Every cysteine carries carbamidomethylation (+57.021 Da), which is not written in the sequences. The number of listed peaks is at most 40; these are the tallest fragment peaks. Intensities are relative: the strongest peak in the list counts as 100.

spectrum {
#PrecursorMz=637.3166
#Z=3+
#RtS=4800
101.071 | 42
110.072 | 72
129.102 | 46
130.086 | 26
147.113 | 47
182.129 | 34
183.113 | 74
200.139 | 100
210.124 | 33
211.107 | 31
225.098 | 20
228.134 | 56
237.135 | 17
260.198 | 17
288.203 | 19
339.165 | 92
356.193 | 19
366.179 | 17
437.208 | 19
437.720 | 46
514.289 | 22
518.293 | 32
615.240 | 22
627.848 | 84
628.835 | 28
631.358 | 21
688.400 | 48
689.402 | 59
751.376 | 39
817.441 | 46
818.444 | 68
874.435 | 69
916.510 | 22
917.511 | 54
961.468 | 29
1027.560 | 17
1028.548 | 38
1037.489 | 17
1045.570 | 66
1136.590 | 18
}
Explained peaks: 110.07 = H immonium, 129.10 = y(1)-H2O, 130.09 = y(1)-NH3, 147.11 = y(1), 211.11 = b(2)-H2O, 260.20 = y(2), 366.18 = b(3), 437.72 = y(7)^2+, 751.38 = b(7), 874.44 = y(7), 961.47 = y(8)
First choice: LDHALNSPTSPCEEVIK (prob. 90%)
Modified residues: only the fixed ones; Calculated monoisotopic mass: 1908.9251 Da; Precursor error: +1.5 ppm; Bonds covered: 6 of 16; Protein match: Phytanoyl-CoA hydroxylase-interacting protein-like (PHYHIPL, Q96FC7); Order not fixed by the main ion series: L1-H3, A4-S7, P8-T9, P11-V15
Apparently also in the isolation window: QVQVEGLSGNIK (2+, m/z 636.35): 228.13 = b(2), 356.19 = b(3), 518.29 = y(5), 688.40 = y(7), 817.44 = y(8), 916.51 = y(9)

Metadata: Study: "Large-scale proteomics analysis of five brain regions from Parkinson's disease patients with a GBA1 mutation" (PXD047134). Organism of origin: Homo sapiens. The sample: material: brain tissue; clinical group: idiopathic Parkinson's disease. Cleaved with trypsin. Measured on Q Exactive HF (HCD).